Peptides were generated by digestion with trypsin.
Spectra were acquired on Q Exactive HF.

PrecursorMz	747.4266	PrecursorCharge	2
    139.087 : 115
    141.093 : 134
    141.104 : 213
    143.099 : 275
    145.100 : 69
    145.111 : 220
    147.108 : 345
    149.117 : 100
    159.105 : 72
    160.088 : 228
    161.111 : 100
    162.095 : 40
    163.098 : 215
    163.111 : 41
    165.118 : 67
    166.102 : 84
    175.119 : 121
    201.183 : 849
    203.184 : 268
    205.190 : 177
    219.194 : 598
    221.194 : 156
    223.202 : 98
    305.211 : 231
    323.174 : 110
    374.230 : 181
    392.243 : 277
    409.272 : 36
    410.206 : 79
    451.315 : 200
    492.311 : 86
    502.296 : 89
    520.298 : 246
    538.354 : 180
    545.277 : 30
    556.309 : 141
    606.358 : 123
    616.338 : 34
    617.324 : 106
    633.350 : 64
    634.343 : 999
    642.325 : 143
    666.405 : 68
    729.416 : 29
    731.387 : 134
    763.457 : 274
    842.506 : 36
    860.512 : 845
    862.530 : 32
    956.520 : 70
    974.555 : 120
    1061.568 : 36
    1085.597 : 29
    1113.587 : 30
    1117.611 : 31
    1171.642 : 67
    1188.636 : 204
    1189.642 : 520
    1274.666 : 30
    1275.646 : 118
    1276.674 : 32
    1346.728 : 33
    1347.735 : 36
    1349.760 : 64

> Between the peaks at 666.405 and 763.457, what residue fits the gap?
The spacing of 97.052 matches proline (P), whose residue mass is 97.053.

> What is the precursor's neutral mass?
Evaluating 2 × (m/z − 1.00728) gives 1492.839 Da.

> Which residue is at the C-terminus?
K (lysine).

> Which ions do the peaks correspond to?
m/z 451.315: y1
m/z 538.354: y2
m/z 666.405: y3
m/z 763.457: y4
m/z 860.512: y5
m/z 974.555: y6
m/z 392.243: b1
m/z 520.298: b2
m/z 634.343: b3
m/z 731.387: b4
m/z 956.520: b6
m/z 842.506: y5-H2O
m/z 1085.597: y7-NH3
m/z 502.296: b2-H2O
m/z 616.338: b3-H2O
m/z 617.324: b3-NH3
m/z 492.311: a2
m/z 606.358: a3
m/z 305.211: cleaved tag

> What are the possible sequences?
- [+304.2054]-SQNPPQSK[+304.2054]	secure

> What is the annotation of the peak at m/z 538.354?
m/z 538.354 is labelled y2, which refers to the last 2 residues (SK), charge 1+.

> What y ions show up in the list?
y1, y2, y3, y4, y5 and y6.